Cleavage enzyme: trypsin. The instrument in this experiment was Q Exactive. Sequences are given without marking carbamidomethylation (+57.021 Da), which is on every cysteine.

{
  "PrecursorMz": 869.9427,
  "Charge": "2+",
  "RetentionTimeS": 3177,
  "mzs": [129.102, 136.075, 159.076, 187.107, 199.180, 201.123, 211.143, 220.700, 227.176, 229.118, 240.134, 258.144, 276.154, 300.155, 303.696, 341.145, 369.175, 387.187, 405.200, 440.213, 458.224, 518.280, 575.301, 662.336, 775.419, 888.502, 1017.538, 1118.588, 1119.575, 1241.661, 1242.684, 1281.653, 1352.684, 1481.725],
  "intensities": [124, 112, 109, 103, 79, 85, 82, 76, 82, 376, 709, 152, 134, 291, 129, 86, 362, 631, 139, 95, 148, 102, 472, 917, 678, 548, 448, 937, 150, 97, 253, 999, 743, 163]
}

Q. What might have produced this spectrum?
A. ASVEAYTELLSGLEEK
Certainty: high, 99%

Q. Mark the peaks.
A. 129.10 y(1)-H2O, 136.08 imm Y, 159.08 b(2), 187.11 int SV, 199.18 int LL-CO, 201.12 int LS, 227.18 int LL, 229.12 int VE, 240.13 b(3)-H2O, 258.14 b(3), 276.15 y(2), 300.16 int VEA, 369.18 b(4)-H2O, 387.19 b(4), 405.20 y(3), 440.21 b(5)-H2O, 458.22 b(5), 518.28 y(4), 575.30 y(5), 662.34 y(6), 775.42 y(7), 888.50 y(8), 1017.54 y(9), 1118.59 y(10), 1281.65 y(11), 1352.68 y(12), 1481.73 y(13)

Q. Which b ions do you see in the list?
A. b2, b3, b4 and b5.

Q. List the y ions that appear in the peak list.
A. y2, y3, y4, y5, y6, y7, y8, y9, y10, y11, y12 and y13.